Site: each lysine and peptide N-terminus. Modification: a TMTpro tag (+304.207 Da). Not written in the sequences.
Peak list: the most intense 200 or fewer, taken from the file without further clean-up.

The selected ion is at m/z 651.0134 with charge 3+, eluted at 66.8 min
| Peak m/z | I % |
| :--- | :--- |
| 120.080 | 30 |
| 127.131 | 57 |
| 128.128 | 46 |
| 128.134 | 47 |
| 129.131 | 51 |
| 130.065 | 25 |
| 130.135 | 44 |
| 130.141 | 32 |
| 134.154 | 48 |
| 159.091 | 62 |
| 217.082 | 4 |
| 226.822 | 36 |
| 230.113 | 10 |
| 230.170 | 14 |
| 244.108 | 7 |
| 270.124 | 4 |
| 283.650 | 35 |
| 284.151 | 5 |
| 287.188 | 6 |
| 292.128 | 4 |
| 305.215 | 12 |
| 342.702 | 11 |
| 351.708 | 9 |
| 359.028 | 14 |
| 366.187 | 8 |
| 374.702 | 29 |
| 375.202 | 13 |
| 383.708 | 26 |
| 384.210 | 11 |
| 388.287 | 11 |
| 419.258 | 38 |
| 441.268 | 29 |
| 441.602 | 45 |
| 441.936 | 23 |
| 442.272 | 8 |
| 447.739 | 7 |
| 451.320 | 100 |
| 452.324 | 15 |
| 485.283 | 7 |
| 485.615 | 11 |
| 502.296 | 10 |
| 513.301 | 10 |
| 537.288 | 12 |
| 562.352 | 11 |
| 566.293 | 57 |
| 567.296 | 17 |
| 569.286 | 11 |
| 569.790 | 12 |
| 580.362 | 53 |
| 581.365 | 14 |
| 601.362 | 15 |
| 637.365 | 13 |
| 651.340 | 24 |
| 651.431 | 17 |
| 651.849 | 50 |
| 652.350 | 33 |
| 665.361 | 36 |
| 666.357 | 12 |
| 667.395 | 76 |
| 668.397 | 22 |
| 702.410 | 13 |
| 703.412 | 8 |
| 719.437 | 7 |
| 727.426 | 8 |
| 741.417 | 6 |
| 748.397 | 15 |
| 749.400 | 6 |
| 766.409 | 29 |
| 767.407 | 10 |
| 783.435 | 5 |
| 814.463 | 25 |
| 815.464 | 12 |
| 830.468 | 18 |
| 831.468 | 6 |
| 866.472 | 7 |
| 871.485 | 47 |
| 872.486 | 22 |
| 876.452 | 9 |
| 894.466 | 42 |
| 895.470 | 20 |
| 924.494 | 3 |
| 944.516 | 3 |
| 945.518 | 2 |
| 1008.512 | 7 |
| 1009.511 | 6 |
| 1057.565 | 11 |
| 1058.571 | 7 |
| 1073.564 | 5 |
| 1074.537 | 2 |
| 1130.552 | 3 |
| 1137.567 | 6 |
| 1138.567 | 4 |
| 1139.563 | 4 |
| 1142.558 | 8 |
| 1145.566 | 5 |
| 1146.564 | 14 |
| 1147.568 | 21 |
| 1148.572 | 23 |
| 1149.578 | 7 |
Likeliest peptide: NM(ox)VTQWGFSEK (secure)
Mods: oxidation on M2
Molecular formula: C75[13C]14H137N17[15N]4O25S
Precursor error: +0.9 ppm
Backbone bonds with an ion: 10 of 10
Precursor neutral mass: 1950.018 Da
Matched peaks: 120.080 -> F immonium, 127.131 -> tag reporter, 128.128 -> tag reporter, 128.134 -> tag reporter, 129.131 -> tag reporter, 130.135 -> tag reporter, 130.141 -> tag reporter, 134.154 -> tag reporter, 159.091 -> W immonium, 217.082 -> int. SE, 230.113 -> int. TQ, 244.108 -> int. WG, 292.128 -> int. GFS, 305.215 -> whole tag, 419.258 -> b1, 451.320 -> y1, 452.324 -> y1 iso1, 502.296 -> b2-64, 562.352 -> y2-18, 566.293 -> b2, 567.296 -> b2 iso1, 580.362 -> y2, 581.365 -> y2 iso1, 601.362 -> b3-64, 637.365 -> a3, 665.361 -> b3, 667.395 -> y3, 668.397 -> y3 iso1, 702.410 -> b4-64, 703.412 -> b4-64 iso1, 748.397 -> b4-18, 749.400 -> b4-18 iso1, 766.409 -> b4, 767.407 -> b4 iso1, 814.463 -> y4, 815.464 -> y4 iso1, 830.468 -> b5-64, 831.468 -> b5-64 iso1, 866.472 -> a5, 871.485 -> y5, 872.486 -> y5 iso1, 876.452 -> b5-18, 894.466 -> b5, 895.470 -> b5 iso1, 1057.565 -> y6, 1058.571 -> y6 iso1, 1073.564 -> b7-64, 1137.567 -> b7, 1138.567 -> b7 iso1, 1139.563 -> b7 iso2

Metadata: The digestion used trypsin. The instrument was Orbitrap Fusion Lumos.